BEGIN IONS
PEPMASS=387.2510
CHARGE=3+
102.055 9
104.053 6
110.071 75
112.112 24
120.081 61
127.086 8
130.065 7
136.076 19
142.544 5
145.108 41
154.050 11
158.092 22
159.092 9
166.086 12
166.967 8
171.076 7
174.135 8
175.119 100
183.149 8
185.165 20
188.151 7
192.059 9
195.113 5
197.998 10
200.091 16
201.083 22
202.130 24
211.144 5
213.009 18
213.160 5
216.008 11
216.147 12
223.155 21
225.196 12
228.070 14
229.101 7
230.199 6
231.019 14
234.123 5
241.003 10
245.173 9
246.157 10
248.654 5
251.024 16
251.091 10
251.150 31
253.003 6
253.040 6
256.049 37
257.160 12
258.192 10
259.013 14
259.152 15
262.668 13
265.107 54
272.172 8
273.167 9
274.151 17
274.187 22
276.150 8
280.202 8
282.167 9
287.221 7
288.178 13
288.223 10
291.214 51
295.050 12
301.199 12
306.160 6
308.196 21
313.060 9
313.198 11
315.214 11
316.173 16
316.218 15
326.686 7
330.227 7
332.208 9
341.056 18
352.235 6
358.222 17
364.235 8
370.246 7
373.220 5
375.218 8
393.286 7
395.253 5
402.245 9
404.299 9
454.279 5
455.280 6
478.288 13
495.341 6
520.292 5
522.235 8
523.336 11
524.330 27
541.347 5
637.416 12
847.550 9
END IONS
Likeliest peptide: [iTRAQ4plex]-APPLLHLVR
Est. probability: 99%
Modifications: an iTRAQ 4-plex tag on the N-terminus | Chemical formula: C52[13C]3H94N15[15N]O11 | Calculated monoisotopic mass: 1158.7359 Da | Error: -4.1 ppm | Matched intensity: 29% | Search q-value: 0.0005 | Residues whose order the peaks leave open: P3-L4, H6-L7
Assignments: y1 = 175.12, Imm-H = 110.07, intact tag = 145.11, y4 = 524.33, y1-NH3 = 158.09, y2 = 274.19, int. PPL = 308.20, y4 2+ = 262.67, y2-NH3 = 257.16, b1 = 216.15, y5 = 637.42, b2 = 313.20, b4 = 523.34, y7 = 847.55, int. LLH = 364.24, a1 = 188.15, y3-NH3 = 370.25, a4 = 495.34

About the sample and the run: The biological source of the sample is Mus musculus. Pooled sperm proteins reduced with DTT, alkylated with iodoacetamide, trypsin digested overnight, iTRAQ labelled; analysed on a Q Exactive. Sample conditions: material: sperm; itraq mix: Cmtm4 knockout and wild type. The digesting enzyme was trypsin. Tandem mass spectra were obtained on Q Exactive.